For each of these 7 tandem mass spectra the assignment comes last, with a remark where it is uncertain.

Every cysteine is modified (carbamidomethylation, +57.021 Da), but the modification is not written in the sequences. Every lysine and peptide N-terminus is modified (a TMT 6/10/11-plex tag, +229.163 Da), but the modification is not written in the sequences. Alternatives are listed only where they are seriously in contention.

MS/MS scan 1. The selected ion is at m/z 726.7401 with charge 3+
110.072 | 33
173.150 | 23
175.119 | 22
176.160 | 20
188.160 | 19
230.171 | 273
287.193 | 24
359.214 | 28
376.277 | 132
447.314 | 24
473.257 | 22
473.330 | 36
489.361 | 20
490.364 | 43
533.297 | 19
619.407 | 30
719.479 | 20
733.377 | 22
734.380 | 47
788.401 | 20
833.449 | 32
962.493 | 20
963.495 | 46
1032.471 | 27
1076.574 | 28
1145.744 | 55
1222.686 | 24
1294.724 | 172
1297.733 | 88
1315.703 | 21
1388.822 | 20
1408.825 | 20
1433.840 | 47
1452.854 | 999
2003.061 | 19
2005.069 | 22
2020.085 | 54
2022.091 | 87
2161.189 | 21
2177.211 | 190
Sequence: unassigned

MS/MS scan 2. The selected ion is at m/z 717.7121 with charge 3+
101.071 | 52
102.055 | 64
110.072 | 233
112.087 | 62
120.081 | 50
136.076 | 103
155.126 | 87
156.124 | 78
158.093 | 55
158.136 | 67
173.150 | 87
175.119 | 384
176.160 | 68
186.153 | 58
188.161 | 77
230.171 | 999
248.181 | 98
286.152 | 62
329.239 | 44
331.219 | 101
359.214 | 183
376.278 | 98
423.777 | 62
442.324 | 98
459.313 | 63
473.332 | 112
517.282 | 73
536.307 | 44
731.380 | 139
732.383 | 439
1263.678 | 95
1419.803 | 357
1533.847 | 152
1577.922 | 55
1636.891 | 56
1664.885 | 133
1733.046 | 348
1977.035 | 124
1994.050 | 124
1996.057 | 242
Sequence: unidentified

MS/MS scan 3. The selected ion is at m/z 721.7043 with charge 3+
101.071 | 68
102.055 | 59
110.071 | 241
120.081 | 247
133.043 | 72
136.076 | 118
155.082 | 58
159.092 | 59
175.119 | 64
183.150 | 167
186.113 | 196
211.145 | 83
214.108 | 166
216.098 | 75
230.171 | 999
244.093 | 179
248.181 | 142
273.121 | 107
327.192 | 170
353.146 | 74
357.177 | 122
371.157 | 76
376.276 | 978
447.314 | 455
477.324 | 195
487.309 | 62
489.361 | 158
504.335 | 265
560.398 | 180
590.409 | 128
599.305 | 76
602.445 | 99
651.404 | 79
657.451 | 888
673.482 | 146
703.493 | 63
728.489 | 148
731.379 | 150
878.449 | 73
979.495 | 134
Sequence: unassigned

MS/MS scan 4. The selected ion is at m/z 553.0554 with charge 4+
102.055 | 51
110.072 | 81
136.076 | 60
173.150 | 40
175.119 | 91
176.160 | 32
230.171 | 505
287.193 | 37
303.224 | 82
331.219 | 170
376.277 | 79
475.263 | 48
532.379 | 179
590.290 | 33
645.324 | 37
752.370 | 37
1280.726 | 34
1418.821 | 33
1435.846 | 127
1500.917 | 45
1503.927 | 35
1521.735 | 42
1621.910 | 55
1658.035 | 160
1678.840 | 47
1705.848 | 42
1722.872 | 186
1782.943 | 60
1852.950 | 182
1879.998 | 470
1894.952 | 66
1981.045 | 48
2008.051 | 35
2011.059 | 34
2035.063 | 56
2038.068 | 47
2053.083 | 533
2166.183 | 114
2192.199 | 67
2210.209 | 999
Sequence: no peptide assigned

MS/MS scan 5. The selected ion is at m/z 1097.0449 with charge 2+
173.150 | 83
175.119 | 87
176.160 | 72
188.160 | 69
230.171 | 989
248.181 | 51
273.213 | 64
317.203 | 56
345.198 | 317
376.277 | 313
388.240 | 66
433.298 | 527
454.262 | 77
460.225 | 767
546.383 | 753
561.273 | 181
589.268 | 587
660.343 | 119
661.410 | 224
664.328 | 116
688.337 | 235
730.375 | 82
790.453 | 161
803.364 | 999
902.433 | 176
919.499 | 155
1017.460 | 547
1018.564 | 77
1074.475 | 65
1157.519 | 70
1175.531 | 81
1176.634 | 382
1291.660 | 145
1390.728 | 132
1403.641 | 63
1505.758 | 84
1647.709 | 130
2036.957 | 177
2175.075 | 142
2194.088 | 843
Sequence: no peptide assigned

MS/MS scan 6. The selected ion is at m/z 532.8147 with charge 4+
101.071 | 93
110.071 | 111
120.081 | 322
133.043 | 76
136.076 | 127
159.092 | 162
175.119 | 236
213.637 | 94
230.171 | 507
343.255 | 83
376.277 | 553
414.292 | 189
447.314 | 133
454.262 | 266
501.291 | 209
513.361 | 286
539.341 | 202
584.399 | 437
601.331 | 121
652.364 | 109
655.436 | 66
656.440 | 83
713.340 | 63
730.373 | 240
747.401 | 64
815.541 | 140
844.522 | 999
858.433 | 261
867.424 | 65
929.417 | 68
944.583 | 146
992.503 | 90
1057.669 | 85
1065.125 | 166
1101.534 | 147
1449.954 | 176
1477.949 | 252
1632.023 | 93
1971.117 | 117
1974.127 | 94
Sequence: unidentified

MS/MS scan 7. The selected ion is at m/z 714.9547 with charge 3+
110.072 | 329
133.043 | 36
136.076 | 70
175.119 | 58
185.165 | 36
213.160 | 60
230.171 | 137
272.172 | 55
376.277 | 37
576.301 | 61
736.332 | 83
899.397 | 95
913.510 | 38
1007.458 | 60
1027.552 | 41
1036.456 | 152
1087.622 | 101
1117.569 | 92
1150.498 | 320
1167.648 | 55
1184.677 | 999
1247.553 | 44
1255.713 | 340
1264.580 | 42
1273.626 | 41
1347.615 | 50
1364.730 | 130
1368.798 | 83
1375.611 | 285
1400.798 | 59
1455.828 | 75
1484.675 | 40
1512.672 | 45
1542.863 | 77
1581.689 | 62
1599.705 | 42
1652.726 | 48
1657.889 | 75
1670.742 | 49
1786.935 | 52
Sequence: none found

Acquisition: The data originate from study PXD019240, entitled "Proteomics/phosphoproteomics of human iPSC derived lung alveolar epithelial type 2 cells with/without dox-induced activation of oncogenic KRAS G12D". Species of origin: Homo sapiens. Proteins were proteolysed with trypsin. Note that the instrument was Q Exactive HF-X. These are deconvoluted peaks, so an ion of higher charge, the precursor included, can appear at its 1+ m/z.